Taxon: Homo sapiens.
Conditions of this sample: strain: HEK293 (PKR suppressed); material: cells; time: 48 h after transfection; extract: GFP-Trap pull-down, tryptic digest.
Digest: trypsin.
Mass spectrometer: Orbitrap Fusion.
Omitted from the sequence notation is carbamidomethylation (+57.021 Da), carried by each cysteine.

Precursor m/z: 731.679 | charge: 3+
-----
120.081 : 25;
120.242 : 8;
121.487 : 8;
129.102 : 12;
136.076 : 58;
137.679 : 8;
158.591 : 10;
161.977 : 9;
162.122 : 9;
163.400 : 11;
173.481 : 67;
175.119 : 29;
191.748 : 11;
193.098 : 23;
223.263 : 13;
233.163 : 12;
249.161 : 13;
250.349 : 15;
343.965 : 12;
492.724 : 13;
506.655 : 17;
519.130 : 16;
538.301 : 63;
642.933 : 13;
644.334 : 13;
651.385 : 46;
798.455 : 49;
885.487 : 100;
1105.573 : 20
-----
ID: GYGICHGTAGNGYSFLSLYR
Match confidence: 0.90
Formula: C98H141N27O29S; Calculated mass: 2192.0109 Da; Intensity explained: 59%; Bond coverage: 6 of 19; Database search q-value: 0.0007; Protein: LanC-like protein 2 (LANCL2, Q9NS86); Residues: 363-382; Organism: Homo sapiens; Measured neutral mass: 2192.015 Da
Interpreted peaks: 120.08 (Imm-F), 136.08 (Imm-Y), 175.12 (y1), 193.10 (a2), 538.30 (y4), 651.39 (y5), 798.46 (y6), 885.49 (y7), 1105.57 (y9)